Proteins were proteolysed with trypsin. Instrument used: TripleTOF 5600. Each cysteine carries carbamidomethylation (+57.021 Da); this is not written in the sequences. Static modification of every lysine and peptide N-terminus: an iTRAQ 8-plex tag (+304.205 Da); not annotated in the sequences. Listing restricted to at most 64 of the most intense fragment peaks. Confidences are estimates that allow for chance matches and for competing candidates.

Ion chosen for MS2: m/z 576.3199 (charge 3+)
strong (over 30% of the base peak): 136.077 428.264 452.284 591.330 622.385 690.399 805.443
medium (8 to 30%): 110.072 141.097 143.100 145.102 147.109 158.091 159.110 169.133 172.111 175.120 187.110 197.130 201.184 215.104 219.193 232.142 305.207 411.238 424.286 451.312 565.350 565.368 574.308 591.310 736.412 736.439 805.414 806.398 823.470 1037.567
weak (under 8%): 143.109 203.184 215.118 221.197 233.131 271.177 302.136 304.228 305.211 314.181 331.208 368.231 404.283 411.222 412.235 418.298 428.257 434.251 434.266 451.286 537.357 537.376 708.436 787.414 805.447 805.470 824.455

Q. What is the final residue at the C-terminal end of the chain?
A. Arginine (R).

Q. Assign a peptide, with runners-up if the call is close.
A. FLGNSVDVYPVGR [confident]

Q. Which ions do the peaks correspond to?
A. 136.077 Imm-Y, 158.091 y1-NH3+, 169.133 int PV-CO, 175.120 y1+, 187.110 int SV, 197.130 int PV, 215.104 int VD, 215.118 y2-NH3+, 232.142 y2+, 302.136 int SVD, 314.181 y3-NH3+, 331.208 y3+, 411.238 y4-NH3+, 424.286 a1+, 428.264 y4+, 452.284 b1+, 537.376 a2+, 565.368 b2+, 574.308 y5-NH3+, 591.330 y5+, 622.385 b3+, 690.399 y6+, 708.436 a4+, 736.439 b4+, 787.414 y7-H2O+, 805.414 y7+, 805.447 b5-H2O+, 823.470 b5+, 1037.567 b7+

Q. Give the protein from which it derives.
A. Oxysterol-binding protein (Ahy_B03g068376, A0A445A9I3), residues 196 to 208; the same sequence is also encoded elsewhere (other genes: 1).

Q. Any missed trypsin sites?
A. None.

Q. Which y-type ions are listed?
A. y1, y2, y3, y4, y5, y6 and y7.

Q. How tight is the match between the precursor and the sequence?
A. Calc. m/z 576.3192, error +1.3 ppm.